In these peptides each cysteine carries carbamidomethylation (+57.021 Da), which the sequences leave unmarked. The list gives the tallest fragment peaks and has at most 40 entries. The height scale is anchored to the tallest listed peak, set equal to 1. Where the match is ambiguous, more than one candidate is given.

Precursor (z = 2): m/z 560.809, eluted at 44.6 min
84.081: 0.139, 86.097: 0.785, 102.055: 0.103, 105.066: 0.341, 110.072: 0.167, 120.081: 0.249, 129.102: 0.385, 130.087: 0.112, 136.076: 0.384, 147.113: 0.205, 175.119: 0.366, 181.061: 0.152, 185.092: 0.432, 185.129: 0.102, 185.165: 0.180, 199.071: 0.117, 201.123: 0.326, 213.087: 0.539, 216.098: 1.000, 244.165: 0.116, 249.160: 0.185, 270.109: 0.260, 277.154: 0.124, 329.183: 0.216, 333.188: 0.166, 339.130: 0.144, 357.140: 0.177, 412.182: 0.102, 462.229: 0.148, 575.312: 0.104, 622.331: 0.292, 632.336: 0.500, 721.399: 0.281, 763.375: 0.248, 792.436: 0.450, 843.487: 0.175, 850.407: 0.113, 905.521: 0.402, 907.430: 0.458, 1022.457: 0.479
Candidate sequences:
* SQLAVYNVAR	0.99
Calculated monoisotopic mass: 1119.6037 Da
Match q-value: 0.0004
Source protein: Nitrite reductase [NAD(P)H] (Esi_0249_0028, D7FTB4)
Protein's organism: Ectocarpus siliculosus
Measured neutral mass: 1119.603 Da
Order taken from the database: S1-Q2, Y6-A9
Annotated peaks: {"86.097": "immonium L/I", "136.076": "immonium Y", "175.119": "y1+", "199.071": "b2-NH3+", "216.098": "b2+", "329.183": "b3+", "622.331": "y5+", "721.399": "y6+", "792.436": "y7+", "905.521": "y8+"}

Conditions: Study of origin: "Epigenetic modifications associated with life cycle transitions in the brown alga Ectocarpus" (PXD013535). The sample is from Ectocarpus siliculosus. The sample: strain: Ec32; material: histones from isolated nuclei; extract: acid-extracted histones, SDS-PAGE gel band, protease digest. The digesting enzyme was trypsin. Note that the data were acquired on Q Exactive HF-X with HCD fragmentation.